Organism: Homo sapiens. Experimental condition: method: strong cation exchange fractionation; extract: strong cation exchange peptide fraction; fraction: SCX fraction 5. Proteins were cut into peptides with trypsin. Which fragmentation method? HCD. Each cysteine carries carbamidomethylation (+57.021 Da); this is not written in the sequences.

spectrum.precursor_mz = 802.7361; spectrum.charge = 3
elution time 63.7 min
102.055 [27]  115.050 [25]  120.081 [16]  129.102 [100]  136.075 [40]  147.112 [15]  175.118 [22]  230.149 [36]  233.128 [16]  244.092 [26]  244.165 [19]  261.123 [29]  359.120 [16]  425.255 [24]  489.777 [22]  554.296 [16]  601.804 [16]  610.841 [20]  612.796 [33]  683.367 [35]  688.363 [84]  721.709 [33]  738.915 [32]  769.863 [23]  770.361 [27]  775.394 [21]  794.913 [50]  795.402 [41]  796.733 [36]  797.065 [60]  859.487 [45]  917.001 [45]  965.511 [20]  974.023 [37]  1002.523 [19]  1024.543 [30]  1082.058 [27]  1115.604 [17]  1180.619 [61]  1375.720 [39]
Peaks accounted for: 175.118 y1 +R; 425.255 y7^2+; 489.777 y8^2+ +E; 554.296 y9^2+ +E; 610.841 y10^2+ +L; 738.915 y12^2+ +QK; 859.487 y14^2+ +LQ; 917.001 y15^2+ +D; 974.023 y16^2+ +N; 1024.543 y17^2+ +T; 1082.058 y18^2+ +D; 721.709 y18^3+; 115.050 b2 +GG; 244.092 b3 +E; 359.120 b4 +D; 965.511 y16-NH3^2+; 796.733 parent-H2O^3+; 797.065 parent-NH3^3+; 102.055 imm E
Potential peptides:
* GGEDTNDLQQKLEEVRQPPPR, probability 99%
Chemical formula: C100H164N32O37; Monoisotopic mass: 2405.1935 Da; Matched intensity: 43%; From protein: Protein Wiz (WIZ, O95785); Residues: 1550-1570; Organism: Homo sapiens; Observed mass: 2405.186 Da; Residues whose order the peaks leave open: L8-Q9, Q10-K11, V15-P20